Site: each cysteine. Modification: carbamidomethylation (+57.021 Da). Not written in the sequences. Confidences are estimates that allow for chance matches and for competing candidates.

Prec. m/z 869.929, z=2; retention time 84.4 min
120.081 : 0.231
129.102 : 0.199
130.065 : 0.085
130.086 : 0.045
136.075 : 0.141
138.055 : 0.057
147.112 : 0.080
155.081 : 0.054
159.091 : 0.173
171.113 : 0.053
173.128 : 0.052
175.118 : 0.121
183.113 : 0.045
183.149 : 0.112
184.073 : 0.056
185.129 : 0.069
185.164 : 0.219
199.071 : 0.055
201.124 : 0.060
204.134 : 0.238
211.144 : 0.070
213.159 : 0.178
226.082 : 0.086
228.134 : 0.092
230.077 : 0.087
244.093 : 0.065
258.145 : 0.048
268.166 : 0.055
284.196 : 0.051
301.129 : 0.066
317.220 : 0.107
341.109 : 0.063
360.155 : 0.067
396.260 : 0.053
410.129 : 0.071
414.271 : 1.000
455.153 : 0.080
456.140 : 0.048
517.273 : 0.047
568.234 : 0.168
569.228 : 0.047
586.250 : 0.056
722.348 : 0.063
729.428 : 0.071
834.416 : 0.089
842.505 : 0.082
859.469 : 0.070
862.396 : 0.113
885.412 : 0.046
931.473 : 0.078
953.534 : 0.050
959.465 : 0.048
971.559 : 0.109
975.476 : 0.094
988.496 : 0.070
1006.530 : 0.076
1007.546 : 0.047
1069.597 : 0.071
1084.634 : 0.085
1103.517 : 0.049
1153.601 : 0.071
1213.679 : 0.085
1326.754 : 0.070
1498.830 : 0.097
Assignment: ENDNLFFMNSIPLGK
Confidence: 0.99
Lower-ranked matches: none found
Mods: none
Molecular formula: C78H119N19O24S
Matched intensity: 44%
Cleavages seen: 8 of 14
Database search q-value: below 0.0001
Order taken from the database: E1-N2, D3-L5, M8-I11
Peaks accounted for:
mz,ion
120.081,imm(F)
129.102,y1-H2O+
130.086,y1-NH3+
147.112,y1+
204.134,y2+
226.082,b2-H2O+
244.093,b2+
268.166,internal-PLG
317.220,y3+
341.109,b3-H2O+
396.260,y4-H2O+
414.271,y4+
455.153,b4-H2O+
456.140,b4-NH3+
568.234,b5-H2O+
586.250,b5+
859.469,y8+
1006.530,y9+
1153.601,y10+

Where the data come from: The biological material was derived from Ovis aries. Sample conditions: strain: hair sheep. Digestion protease: trypsin. For these measurements the instrument was Q Exactive Plus.